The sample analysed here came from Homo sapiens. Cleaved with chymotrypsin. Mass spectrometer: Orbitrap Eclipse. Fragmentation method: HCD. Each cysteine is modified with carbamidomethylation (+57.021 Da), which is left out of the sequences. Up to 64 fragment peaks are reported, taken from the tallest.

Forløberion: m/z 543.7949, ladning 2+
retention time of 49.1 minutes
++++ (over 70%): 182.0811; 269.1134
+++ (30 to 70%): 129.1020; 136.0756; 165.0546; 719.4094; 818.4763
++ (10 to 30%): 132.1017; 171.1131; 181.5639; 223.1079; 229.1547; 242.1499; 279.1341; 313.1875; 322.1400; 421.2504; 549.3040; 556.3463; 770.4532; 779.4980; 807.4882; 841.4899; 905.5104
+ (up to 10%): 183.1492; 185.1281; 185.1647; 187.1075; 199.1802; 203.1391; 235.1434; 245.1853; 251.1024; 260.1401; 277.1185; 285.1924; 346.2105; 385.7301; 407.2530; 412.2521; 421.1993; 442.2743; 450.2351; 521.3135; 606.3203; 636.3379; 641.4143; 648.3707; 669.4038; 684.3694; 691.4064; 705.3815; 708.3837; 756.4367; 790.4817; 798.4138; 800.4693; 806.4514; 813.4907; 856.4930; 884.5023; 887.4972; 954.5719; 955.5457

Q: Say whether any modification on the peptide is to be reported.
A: No.

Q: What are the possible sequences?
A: IGVKSAYVSY
Posterior probability: 0.99

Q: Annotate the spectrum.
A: {"imm(Y)": 136.0756, "b2": 171.1131, "y1": 182.0811, "int VS": 187.1075, "y2-H2O": 251.1024, "y2": 269.1134, "int GVK": 285.1924, "int SAY": 322.1400, "int KSAY": 450.2351, "b6": 556.3463, "b7": 719.4094, "a8": 790.4817, "b8-H2O": 800.4693, "b8": 818.4763, "b9-H2O": 887.4972, "b9": 905.5104}